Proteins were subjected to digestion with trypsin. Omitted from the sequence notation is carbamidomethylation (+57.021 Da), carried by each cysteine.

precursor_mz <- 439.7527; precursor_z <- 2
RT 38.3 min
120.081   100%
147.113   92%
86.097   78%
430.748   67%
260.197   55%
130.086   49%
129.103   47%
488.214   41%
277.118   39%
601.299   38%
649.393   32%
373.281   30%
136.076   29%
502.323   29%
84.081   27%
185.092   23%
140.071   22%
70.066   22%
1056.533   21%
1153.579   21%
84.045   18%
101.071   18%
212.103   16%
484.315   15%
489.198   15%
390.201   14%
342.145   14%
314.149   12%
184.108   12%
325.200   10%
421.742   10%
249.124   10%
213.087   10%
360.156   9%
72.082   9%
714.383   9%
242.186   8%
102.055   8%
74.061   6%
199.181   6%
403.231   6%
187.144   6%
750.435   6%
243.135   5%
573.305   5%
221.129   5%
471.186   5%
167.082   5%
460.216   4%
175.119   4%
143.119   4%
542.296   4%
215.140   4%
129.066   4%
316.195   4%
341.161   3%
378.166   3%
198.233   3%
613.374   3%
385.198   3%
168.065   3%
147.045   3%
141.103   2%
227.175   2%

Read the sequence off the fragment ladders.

With m/z 439.7527 and charge 2+, the precursor has a neutral mass of 877.491 Da.

For the y series, read from the C-terminus and start from water plus a proton (19.018):
y1 147.113: +128.095 = K
y2 260.197: +113.084 = L/I
y3 373.281: +113.084 = L/I
y4 502.323: +129.042 = E
y5 649.393: +147.070 = F
y6 750.435: +101.042 = T
Beyond the last y ion, up to the whole peptide (MH+): 128.06 = Q

The matched sequence, QTFEILK, has a theoretical mass of 877.491 Da. Caveat: nothing in these steps tells L from I.

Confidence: 0.99
Peak labels: {"immonium T": 74.061, "immonium E-H2O": 84.045, "immonium K-NH3": 84.081, "immonium L/I": 86.097, "a1": 101.071, "immonium E": 102.055, "immonium F": 120.081, "y1-H2O": 129.103, "y1-NH3": 130.086, "y1": 147.113, "int IL-CO": 199.181, "b2-H2O": 212.103, "b2-NH3": 213.087, "int EI-CO": 215.140, "int TF-CO": 221.129, "int IL": 227.175, "y2-H2O": 242.186, "int EI": 243.135, "int TF": 249.124, "y2": 260.197, "int FE": 277.118, "y5-H2O²⁺": 316.195, "y5²⁺": 325.200, "b3-NH3": 360.156, "y3": 373.281, "int TFE": 378.166, "int FEI": 390.201, "p-H2O²⁺": 430.748, "y4-H2O": 484.315, "b4-H2O": 488.214, "b4-NH3": 489.198, "y4": 502.323, "b5-H2O": 601.299, "y5": 649.393, "b6-H2O": 714.383, "y6": 750.435}